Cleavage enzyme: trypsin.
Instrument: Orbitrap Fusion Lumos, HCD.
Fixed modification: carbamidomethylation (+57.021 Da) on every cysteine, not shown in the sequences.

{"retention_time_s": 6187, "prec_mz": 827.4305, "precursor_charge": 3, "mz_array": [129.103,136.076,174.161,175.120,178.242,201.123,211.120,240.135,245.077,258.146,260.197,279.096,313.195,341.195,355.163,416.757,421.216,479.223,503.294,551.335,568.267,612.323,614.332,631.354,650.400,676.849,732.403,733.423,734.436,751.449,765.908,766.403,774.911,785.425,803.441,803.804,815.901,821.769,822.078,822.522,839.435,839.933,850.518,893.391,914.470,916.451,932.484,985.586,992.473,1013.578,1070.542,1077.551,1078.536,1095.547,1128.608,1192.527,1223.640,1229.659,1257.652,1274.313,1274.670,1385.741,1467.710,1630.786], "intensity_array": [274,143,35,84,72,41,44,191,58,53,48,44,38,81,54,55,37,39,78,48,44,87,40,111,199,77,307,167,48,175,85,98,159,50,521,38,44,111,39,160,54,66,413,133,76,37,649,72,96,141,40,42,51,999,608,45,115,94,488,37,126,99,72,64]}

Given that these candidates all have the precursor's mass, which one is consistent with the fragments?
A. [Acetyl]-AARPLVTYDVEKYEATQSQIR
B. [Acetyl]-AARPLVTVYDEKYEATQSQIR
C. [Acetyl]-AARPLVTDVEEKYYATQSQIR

Candidate B.

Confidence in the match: almost certain, 99%
Labelled peaks: y1 = 175.12, y4 = 503.29, y5 = 631.35, y6 = 732.40, y7 = 803.44, y8 = 932.48, y9 = 1095.55, y10 = 1223.64, y10^2 = 612.32, y11^2 = 676.85, y12 = 1467.71, y13 = 1630.79, y13^2 = 815.90, y18^2 = 1070.54, b3 = 341.20, b5 = 551.34, b6 = 650.40, b7 = 751.45, b8 = 850.52, b9 = 1013.58, b10 = 1128.61, b11 = 1257.65, b12 = 1385.74, b13^2 = 774.91, b14^2 = 839.44, y5-NH3 = 614.33, y7-H2O = 785.43, y8-H2O = 914.47, b4-NH3 = 421.22, b8-H2O^2 = 416.76, b13-H2O^2 = 765.91, b13-NH3^2 = 766.40, a3 = 313.20, a8 = 822.52, a9 = 985.59, a11 = 1229.66, int. VT = 201.12, int. EK-H2O = 240.14, int. DE = 245.08, int. EK = 258.15, int. YD = 279.10, Imm-Y = 136.08, b14^2 13C = 839.93